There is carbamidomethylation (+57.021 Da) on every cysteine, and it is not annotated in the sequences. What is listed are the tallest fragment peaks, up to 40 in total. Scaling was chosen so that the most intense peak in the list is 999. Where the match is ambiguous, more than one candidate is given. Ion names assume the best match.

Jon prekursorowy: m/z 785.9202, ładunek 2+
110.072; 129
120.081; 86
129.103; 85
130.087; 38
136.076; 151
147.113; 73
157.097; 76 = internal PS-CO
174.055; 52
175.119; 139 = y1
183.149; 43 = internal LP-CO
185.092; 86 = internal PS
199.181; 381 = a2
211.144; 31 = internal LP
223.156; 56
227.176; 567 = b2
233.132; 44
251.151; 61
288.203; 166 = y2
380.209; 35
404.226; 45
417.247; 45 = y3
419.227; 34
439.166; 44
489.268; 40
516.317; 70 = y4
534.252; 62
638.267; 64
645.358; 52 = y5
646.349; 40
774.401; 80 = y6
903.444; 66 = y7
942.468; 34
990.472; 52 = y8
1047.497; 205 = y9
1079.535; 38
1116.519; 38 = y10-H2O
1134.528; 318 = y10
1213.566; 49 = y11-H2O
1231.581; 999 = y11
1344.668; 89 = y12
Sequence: ILLPSGSEEEVEIR [secure]
Intensity explained: 75%
Bond coverage: 12 of 13
Order not fixed by the main ion series: none

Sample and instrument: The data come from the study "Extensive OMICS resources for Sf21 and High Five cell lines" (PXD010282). Species listed for the study: Spodoptera frugiperda and Trichoplusia ni. The sample: strain: Sf21; material: cells; extract: tryptic peptides, high pH reversed-phase prefractionated; method: MaxQuant Andromeda peak list, HCD FTMS. Protease used: trypsin. The peak lists were processed by MaxQuant, which moves fragments of known charge to their 1+ m/z.